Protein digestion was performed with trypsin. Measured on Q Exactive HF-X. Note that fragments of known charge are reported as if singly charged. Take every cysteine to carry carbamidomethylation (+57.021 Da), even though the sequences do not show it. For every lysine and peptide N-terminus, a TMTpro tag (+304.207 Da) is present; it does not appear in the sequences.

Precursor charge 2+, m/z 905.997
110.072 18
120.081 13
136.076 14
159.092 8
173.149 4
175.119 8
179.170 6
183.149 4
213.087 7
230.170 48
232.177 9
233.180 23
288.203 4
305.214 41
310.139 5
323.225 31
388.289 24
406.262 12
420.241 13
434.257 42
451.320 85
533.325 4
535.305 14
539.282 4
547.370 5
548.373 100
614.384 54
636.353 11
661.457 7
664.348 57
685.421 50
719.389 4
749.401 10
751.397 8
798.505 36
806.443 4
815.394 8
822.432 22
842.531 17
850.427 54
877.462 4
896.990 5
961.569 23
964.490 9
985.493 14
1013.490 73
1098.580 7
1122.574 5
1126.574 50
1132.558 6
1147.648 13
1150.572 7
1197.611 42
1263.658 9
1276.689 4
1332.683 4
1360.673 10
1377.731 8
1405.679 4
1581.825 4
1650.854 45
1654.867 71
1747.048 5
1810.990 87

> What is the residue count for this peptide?
9 residues long.

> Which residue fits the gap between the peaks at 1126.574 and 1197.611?
That is a gap of 71.037, so it matches alanine (A) (residue mass 71.037).

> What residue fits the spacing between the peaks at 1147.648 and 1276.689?
Subtraction gives 129.041, which matches the residue mass of glutamate (E) (129.043).

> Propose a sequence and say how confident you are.
ETEWYLAYK 0.99

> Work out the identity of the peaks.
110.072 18 ?
120.081 13 ?
136.076 14 imm(Y)
159.092 8 imm(W)
173.149 4 ?
175.119 8 ?
179.170 6 ?
183.149 4 ?
213.087 7 ?
230.170 48 ?
232.177 9 ?
233.180 23 ?
288.203 4 ?
305.214 41 whole tag
310.139 5 ?
323.225 31 ?
388.289 24 ?
406.262 12 a1+
420.241 13 ?
434.257 42 b1+
451.320 85 y1+
533.325 4 ?
535.305 14 b2+
539.282 4 ?
547.370 5 ?
548.373 100 ?
614.384 54 y2+
636.353 11 a3+
661.457 7 ?
664.348 57 b3+
685.421 50 y3+
719.389 4 ?
749.401 10 ?
751.397 8 ?
798.505 36 y4+
806.443 4 ?
815.394 8 ?
822.432 22 a4+
842.531 17 ?
850.427 54 b4+
877.462 4 ?
896.990 5 prec-H2O++
961.569 23 y5+
964.490 9 ?
985.493 14 a5+
1013.490 73 b5+
1098.580 7 a6+
1122.574 5 ?
1126.574 50 b6+
1132.558 6 ?
1147.648 13 y6+
1150.572 7 ?
1197.611 42 b7+
1263.658 9 ?
1276.689 4 y7+
1332.683 4 a8+
1360.673 10 b8+
1377.731 8 y8+
1405.679 4 ?
1581.825 4 ?
1650.854 45 ?
1654.867 71 ?
1747.048 5 ?
1810.990 87 prec+

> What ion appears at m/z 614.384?
The signal at m/z 614.384 corresponds to y2+, namely the last 2 residues (YK), charge 1+.

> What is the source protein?
DNA mismatch repair protein (MSH2, A0A9F2NCJ2), residues 121 to 129.

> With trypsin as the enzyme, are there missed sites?
The peptide contains none.